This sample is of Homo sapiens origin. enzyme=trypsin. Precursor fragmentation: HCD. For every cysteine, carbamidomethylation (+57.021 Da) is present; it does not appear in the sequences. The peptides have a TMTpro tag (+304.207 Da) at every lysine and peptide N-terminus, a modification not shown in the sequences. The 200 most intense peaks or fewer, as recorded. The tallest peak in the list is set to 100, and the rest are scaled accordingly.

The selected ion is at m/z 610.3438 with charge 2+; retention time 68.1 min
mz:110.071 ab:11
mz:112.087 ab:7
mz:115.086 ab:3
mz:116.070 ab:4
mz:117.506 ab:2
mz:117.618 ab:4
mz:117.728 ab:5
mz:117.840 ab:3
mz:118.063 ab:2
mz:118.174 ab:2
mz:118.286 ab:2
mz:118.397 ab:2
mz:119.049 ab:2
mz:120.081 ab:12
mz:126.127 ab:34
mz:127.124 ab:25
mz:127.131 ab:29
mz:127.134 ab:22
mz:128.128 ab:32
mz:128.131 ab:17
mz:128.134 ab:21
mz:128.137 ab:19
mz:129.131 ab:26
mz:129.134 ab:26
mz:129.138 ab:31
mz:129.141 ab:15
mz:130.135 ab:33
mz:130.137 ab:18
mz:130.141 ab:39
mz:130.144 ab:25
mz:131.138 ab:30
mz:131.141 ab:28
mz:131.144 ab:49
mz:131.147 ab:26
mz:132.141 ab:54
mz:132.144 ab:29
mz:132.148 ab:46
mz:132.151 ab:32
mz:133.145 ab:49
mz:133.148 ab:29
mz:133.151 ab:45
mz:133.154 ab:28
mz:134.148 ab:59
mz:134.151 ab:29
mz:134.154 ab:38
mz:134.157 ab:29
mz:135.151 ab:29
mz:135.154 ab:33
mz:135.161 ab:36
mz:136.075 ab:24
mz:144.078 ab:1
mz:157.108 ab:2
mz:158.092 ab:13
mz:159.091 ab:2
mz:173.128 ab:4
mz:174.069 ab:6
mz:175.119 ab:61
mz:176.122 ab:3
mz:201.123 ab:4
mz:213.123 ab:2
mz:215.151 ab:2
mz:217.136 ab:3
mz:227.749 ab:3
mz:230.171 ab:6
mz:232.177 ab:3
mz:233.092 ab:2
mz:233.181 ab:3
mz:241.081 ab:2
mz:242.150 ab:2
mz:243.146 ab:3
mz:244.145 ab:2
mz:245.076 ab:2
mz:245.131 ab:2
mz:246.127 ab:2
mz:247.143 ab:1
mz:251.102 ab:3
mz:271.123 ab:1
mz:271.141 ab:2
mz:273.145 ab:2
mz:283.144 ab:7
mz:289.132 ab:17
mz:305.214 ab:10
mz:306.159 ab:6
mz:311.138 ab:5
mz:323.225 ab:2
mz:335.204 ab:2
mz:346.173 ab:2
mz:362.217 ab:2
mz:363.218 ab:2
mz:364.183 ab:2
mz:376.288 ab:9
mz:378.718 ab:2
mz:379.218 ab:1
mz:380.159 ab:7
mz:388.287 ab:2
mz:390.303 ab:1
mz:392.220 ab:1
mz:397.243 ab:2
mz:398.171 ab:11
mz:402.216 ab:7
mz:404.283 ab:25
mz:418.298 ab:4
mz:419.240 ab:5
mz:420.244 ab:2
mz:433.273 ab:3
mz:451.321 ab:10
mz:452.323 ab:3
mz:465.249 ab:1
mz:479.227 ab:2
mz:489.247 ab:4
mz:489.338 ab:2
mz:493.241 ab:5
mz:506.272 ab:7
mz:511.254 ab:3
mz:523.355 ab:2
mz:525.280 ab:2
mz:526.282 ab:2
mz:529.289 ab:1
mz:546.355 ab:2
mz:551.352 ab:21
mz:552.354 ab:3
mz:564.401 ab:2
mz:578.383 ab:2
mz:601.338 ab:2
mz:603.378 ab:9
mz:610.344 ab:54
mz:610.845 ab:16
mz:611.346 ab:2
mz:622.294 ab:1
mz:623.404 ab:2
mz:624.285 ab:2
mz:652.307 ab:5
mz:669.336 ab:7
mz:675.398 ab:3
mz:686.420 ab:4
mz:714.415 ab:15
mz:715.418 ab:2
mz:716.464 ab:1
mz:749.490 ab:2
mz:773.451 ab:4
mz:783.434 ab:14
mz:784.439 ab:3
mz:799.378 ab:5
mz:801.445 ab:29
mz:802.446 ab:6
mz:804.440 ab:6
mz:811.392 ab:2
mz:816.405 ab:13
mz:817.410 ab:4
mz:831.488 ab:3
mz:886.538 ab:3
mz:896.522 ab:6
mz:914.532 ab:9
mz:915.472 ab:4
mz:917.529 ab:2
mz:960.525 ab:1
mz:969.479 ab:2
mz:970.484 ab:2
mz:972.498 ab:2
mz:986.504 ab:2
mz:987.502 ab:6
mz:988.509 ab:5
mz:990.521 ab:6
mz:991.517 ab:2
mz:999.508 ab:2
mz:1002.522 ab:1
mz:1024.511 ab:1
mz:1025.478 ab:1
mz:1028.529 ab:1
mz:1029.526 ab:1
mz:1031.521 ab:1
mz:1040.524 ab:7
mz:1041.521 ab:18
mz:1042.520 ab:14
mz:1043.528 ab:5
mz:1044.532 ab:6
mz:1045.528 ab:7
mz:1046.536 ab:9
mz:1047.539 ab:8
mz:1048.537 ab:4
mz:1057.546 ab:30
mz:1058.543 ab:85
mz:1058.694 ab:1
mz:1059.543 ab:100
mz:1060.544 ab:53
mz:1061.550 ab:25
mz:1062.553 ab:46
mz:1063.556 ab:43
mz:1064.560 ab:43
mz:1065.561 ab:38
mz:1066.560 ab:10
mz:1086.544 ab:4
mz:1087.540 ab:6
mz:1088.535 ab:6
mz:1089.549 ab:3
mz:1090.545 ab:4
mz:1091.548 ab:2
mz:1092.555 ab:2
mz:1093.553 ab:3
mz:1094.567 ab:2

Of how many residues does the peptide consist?
The peptide is 7 residues long.

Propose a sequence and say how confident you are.
  VFYSLMR (prob. 0.99)

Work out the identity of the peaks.
175.119: y1
306.159: y2
419.240: y3
506.272: y4
669.336: y5
816.405: y6
404.283: b1
551.352: b2
714.415: b3
801.445: b4
914.532: b5
157.108: y1-H2O
158.092: y1-NH3
289.132: y2-NH3
402.216: y3-NH3
489.247: y4-NH3
245.131: y4-NH3^2+
652.307: y5-NH3
799.378: y6-NH3
783.434: b4-H2O
896.522: b5-H2O
376.288: a1
523.355: a2
686.420: a3
773.451: a4
886.538: a5
601.338: precursor-H2O^2+
610.344: precursor^2+
346.173: internal-YSL-H2O
364.183: internal-YSL
380.159: internal-FYS-H2O
398.171: internal-FYS
511.254: internal-FYSL
112.087: Imm-R-NH3
120.081: Imm-F
136.075: Imm-Y
305.214: whole tag
126.127: reporter ion
127.124: reporter ion
127.131: reporter ion
127.134: reporter ion
128.128: reporter ion
128.131: reporter ion
128.134: reporter ion
128.137: reporter ion
129.131: reporter ion
129.134: reporter ion
129.138: reporter ion
129.141: reporter ion
130.135: reporter ion
130.137: reporter ion
130.141: reporter ion
130.144: reporter ion
131.138: reporter ion
131.141: reporter ion
131.144: reporter ion
131.147: reporter ion
132.141: reporter ion
132.144: reporter ion
132.148: reporter ion
132.151: reporter ion
133.145: reporter ion
133.148: reporter ion
133.151: reporter ion
133.154: reporter ion
134.148: reporter ion
134.151: reporter ion
134.154: reporter ion
134.157: reporter ion
135.151: reporter ion
135.154: reporter ion
135.161: reporter ion
176.122: y1 iso1
420.244: y3 iso1
552.354: b2 iso1
610.845: precursor^2+ iso1
611.346: precursor^2+ iso2
715.418: b3 iso1
784.439: b4-H2O iso1
802.446: b4 iso1
817.410: y6 iso1